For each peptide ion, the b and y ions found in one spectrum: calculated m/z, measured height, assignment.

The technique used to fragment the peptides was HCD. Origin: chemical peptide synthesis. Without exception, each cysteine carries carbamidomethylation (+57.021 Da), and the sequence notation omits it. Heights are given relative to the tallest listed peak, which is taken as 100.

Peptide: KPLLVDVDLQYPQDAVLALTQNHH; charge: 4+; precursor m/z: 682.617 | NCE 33
1284.72,5 b11;1218.62,10 y11;1121.66,27 b10;1103.60,8 y10;1032.56,10 y9;993.60,21 b9;
933.49,38 y8;880.51,76 b8;820.41,39 y7;803.90,35 y14^2;765.49,16 b7;759.38,2 y20^3;
749.37,29 y6;722.37,100 y13^2;673.84,7 y12^2;666.42,27 b6;642.86,3 b11^2;636.28,46 y5;
609.81,3 y11^2;561.33,3 b10^2;551.39,19 b5;536.27,6 y14^3;535.24,11 y4;497.30,7 b9^2;
481.92,18 y13^3;467.25,4 y8^2;452.32,17 b4;440.76,12 b8^2;410.71,5 y7^2;407.18,11 y3;
383.25,2 b7^2;375.19,5 y6^2;339.24,9 b3;333.71,3 b6^2;318.65,6 y5^2;293.14,11 y2;
268.12,1 y4^2;226.15,5 b2;156.08,49 y1

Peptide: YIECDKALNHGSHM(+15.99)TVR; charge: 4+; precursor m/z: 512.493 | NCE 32
940.44,3 y8;885.90,7 y15^2;821.38,13 y14^2;803.38,16 y7;763.35,2 b13^2;746.36,7 y6;
741.37,17 y13^2;683.85,9 y12^2;659.33,7 y5;628.63,50 y16^3;619.81,26 y11^2;591.93,14 b15^3;
590.94,100 y15^3;584.29,12 y10^2;554.26,3 b9^2;547.92,34 y14^3;527.75,12 y9^2;522.27,10 y4;
494.58,4 y13^3;470.72,21 y8^2;456.24,5 y12^3;413.54,2 y11^3;406.20,4 b3;402.20,17 y7^2;
375.24,14 y3;330.17,6 y5^2;277.15,22 b2;274.19,5 y2;175.12,18 y1

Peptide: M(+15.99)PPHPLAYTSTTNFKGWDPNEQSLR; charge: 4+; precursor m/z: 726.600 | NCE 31
1329.65,11 y11;1201.56,41 y10;1144.54,10 y9;1136.53,5 b20^2;1111.52,9 b10;1030.98,8 b18^2;
1024.49,15 b9;990.97,14 y17^2;973.47,11 b17^2;958.46,25 y8;940.45,27 y16^2;923.44,35 b8;
919.45,10 y24^3;896.93,11 y15^2;880.43,7 b16^2;846.41,19 y14^2;843.43,100 y7;795.89,12 y13^2;
787.87,7 b14^2;760.38,41 b7;746.38,26 y6;738.87,9 y12^2;689.34,15 b6;665.33,14 y11^2;
632.34,33 y5;598.29,5 y15^3;512.75,5 b9^2;503.29,29 y4;479.21,20 b4;462.23,13 b8^2;
422.22,41 y7^2;380.69,15 b7^2;375.24,16 y3;345.18,6 b6^2;288.20,7 y2;175.12,27 y1

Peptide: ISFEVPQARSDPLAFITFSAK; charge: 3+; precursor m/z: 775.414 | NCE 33
1106.08,23 y20^2;1094.62,14 y10;1062.56,24 y19^2;1054.05,3 b19^2;989.03,15 y18^2;924.50,22 y17^2;
884.49,8 y8;874.97,100 y16^2;826.44,4 y15^2;813.45,8 y7;762.41,3 y14^2;666.38,5 y6;
558.30,2 b10^2;553.30,13 y5;477.23,12 b4;452.25,6 y4;348.19,3 b3;305.18,7 y3;
218.15,5 y2;201.12,18 b2;147.11,9 y1

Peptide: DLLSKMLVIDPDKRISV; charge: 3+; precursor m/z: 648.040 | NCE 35
1254.74,5 y11;1141.66,9 y10;1128.63,4 b10;1042.59,22 y9;1013.61,2 b9;929.51,29 y8;
900.52,24 b8;857.50,22 y15^2;814.48,81 y7;801.45,49 b7;800.96,39 y14^2;757.44,13 y13^2;
717.43,18 y6;693.39,16 y12^2;688.37,17 b6;627.87,10 y11^2;602.40,56 y5;571.33,7 y10^2;
557.33,5 b5;521.80,5 y9^2;474.30,6 y4;465.26,14 y8^2;429.23,7 b4;407.74,100 y7^2;
401.23,4 b7^2;359.22,2 y6^2;342.20,11 b3;301.70,7 y5^2;229.12,58 b2;205.12,6 y2;
118.09,8 y1

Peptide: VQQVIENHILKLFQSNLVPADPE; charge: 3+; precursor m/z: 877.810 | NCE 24
1778.00,1 b15;1690.96,1 b14;1562.91,1 b13;1415.84,2 b12;1302.75,2 b11;1202.65,1 y21^2;
1194.16,36 b21^2;1174.66,11 b10;1136.64,5 b20^2;1101.13,1 b19^2;1089.08,1 y19^2;1061.57,3 b9;
1052.60,71 b18^2;1003.07,19 b17^2;948.49,2 b8;946.52,5 b16^2;889.50,2 b15^2;845.99,2 b14^2;
811.43,1 b7;781.96,1 b13^2;708.42,1 b12^2;697.39,1 b6;651.88,1 b11^2;627.30,3 y6;
568.35,2 b5;528.23,86 y5;455.26,5 b4;431.18,1 y4;360.14,16 y3;356.19,4 b3;
245.11,100 y2;228.13,5 b2;148.06,1 y1

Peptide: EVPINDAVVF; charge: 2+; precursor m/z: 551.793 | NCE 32
838.43,16 b8;739.36,31 b7;668.33,5 b6;265.15,40 y2;229.12,6 b2;166.09,100 y1

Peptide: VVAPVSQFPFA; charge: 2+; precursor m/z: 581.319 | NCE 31
892.46,14 y8;828.46,47 b8;681.39,22 b7;481.24,13 y4;334.18,100 y3;270.18,25 b3;
237.12,34 y2;199.14,60 b2

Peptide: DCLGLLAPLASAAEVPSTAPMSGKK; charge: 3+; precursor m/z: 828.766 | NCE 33
1741.92,6 y18;1531.78,5 y16;1460.74,15 y15;1373.71,9 y14;1302.67,18 y13;1231.64,12 y12;
1102.59,16 y11;1048.57,5 y22^2;1020.06,2 y21^2;1003.52,100 y10;963.52,4 y20^2;906.98,12 y19^2;
906.47,9 y9;871.46,30 y18^2;819.44,8 y8;766.39,3 y16^2;743.38,7 b7;730.87,2 y15^2;
718.39,10 y7;672.34,9 b6;647.35,42 y6;616.32,2 y12^2;559.25,18 b5;551.80,2 y11^2;
502.27,11 y10^2;446.17,37 b4;419.26,6 y4;389.15,15 b3;332.23,3 y3;276.06,76 b2;
147.11,5 y1

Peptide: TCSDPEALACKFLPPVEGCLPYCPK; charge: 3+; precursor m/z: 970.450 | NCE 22
1493.68,22 b13;1416.67,21 y12;1380.59,2 b12;1324.63,8 y23^2;1319.61,6 y11;1281.12,2 y22^2;
1223.60,13 y21^2;1222.56,1 y10;1123.49,4 y9;1110.55,2 y19^2;1075.04,4 y18^2;1018.49,4 y17^2;
994.45,4 y8;986.96,1 b18^2;982.98,2 y16^2;958.45,2 b17^2;945.40,2 b9;893.93,1 b16^2;
874.36,4 b8;795.87,5 b14^2;777.40,1 y6;765.38,2 y13^2;761.28,3 b7;747.34,15 b13^2;
708.84,100 y12^2;690.80,8 b12^2;690.24,1 b6;664.31,4 y5;660.31,1 y11^2;464.14,9 b4;
349.12,1 b3;262.09,8 b2;244.17,2 y2

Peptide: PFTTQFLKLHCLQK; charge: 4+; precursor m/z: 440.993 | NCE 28
758.92,40 y12^2;708.40,39 y11^2;685.35,25 y5;657.87,31 y10^2;593.84,100 y9^2;575.28,26 b5;
555.30,60 y13^3;548.29,50 y4;520.31,83 y8^2;506.28,23 y12^3;463.77,54 y7^2;405.23,13 b10^3;
396.23,15 y9^3;388.26,16 y3;346.18,14 b3;245.13,30 b2;147.11,46 y1

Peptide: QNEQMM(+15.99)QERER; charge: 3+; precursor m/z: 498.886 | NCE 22
683.80,10 y10^2;626.77,30 y9^2;562.25,27 y8^2;498.22,100 y7^2;432.70,25 y6^2;372.15,4 b3;
359.19,10 y5^2;243.11,3 b2